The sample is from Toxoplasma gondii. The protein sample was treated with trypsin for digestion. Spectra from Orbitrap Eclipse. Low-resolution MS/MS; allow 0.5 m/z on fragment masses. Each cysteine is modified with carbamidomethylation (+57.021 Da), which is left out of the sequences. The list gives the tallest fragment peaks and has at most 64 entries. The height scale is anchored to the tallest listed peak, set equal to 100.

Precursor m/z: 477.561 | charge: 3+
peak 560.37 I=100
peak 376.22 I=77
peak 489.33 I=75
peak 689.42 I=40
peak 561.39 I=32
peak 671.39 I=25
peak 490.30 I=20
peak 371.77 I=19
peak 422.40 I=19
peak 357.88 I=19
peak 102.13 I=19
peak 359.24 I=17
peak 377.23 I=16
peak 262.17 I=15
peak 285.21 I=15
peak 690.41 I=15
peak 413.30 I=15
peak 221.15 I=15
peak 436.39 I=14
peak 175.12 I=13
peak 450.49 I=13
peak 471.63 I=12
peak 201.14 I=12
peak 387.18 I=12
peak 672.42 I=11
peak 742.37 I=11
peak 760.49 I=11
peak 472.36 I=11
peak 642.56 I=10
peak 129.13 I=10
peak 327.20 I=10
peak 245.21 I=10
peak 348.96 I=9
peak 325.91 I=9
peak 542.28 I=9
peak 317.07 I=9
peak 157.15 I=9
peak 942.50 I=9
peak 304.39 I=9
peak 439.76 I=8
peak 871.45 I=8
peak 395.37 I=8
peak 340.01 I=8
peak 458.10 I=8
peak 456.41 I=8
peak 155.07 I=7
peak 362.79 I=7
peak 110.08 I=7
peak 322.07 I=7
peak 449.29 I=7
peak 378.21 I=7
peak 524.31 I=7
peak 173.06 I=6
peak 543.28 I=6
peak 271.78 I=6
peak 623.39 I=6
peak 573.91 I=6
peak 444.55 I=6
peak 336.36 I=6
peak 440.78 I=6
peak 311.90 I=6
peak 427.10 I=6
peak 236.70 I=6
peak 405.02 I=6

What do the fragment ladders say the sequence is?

The neutral mass calculated from the precursor m/z 477.561 and charge 3+ is 1429.661 Da.

y series, C-terminal residue first, counted from water plus a proton (19.018):
y1 175.12: +156.10 = R
y2 262.17: +87.05 = S
y3 376.22: +114.05 = N
y4 489.33: +113.11 = L/I
y5 560.37: +71.04 = A
y6 689.42: +129.05 = E
y7 760.49: +71.07 = A
What remains between the final y ion and the whole peptide (MH+)? 670.18 = a stretch of undetermined residues

The b series is read from the N-terminus and starts from a proton (1.007):
b2 285.21: +284.20 = a gap that could be F + H, or H + M(+15.99), or K/Q + R
b3 413.30: +128.09 = K/Q
b4 542.28: +128.98 = E
b6 742.37: +200.09 = a gap that could be A + E, or L/I + S, or T + V
b7 871.45: +129.08 = E
b8 942.50: +71.05 = A

Between the cleavages of b 542.28 and y 760.49, by the precursor mass: 128.91 = E

That gives (284.20 Da)(K/Q)EEAEALNSR; these steps do not settle the rest. Any L could be I.

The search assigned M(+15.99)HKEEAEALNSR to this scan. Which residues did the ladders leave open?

284.20 Da is M(+15.99)H, whose residues add up to 284.094.
Whole peptide: calculated 1429.662 Da, measured 1429.661.

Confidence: very strong, 99%
Annotated peaks: 560.37 is y5, 376.22 is y3, 489.33 is y4, 689.42 is y6, 561.39 is y5 iso1, 671.39 is b5 or y6-H2O, 490.30 is y4 iso1, 371.77 is b6²⁺ or y7-H2O²⁺, 359.24 is y3-NH3, 377.23 is y3 iso1, 262.17 is y2, 285.21 is b2, 690.41 is y6 iso1, 413.30 is b3, 436.39 is b7²⁺ or y8-H2O²⁺, 175.12 is y1, 742.37 is b6, 760.49 is y7, 642.56 is y11²⁺, 245.21 is y2-NH3 or y4²⁺, 542.28 is b4, 157.15 is y1-H2O, 942.50 is b8, 871.45 is b7, 362.79 is b6-H2O²⁺, 110.08 is immonium H, 524.31 is b4-H2O, 573.91 is y10²⁺